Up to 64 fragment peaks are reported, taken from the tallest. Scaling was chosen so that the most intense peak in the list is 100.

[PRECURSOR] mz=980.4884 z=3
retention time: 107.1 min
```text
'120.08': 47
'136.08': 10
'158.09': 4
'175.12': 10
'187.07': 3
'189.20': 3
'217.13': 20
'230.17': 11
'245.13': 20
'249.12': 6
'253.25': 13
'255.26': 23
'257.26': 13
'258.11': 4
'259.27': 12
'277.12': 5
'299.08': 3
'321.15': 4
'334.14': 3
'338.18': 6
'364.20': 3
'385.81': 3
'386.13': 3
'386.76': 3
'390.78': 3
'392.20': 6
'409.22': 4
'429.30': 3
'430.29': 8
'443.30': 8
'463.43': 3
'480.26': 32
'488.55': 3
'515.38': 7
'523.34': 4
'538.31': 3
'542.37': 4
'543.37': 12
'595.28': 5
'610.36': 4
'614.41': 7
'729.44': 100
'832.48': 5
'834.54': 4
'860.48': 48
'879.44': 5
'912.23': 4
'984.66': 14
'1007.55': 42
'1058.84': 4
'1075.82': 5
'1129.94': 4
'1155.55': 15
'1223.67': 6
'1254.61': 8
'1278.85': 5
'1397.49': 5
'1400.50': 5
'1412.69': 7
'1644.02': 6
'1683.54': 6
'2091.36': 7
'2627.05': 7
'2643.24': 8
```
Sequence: [TMT6plex]-K[Lactyl]IADMFPFFEGTVFENGIDAAYR
Confidence in the match: 0.75
Measured neutral mass: 2938.443 Da
Fragment matches: 175.12 -> y1 | 338.18 -> y2 | 409.22 -> y3 | 480.26 -> y4 | 595.28 -> y5 | 879.44 -> y8 | 1155.55 -> y10 | 1254.61 -> y11 | 1412.69 -> y13 | 430.29 -> b1 | 543.37 -> b2 | 614.41 -> b3 | 729.44 -> b4 | 860.48 -> b5 | 1007.55 -> b6 | 158.09 -> y1-NH3 | 321.15 -> y2-NH3 | 392.20 -> y3-NH3 | 515.38 -> a2 | 832.48 -> a5 | 187.07 -> int(AD) | 217.13 -> int(FP-CO) | 245.13 -> int(FP) | 249.12 -> int(FE-CO) | 258.11 -> int(DAA) | 277.12 -> int(FE) | 334.14 -> int(FEG) | 120.08 -> immonium F | 136.08 -> immonium Y | 230.17 -> intact tag

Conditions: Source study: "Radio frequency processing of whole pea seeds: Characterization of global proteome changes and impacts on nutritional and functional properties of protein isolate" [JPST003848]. The analysed material came from Lathyrus oleraceus subsp. oleraceus. Experimental condition: material: seed protein isolate. Digestion enzyme: trypsin. Instrument: Q Exactive.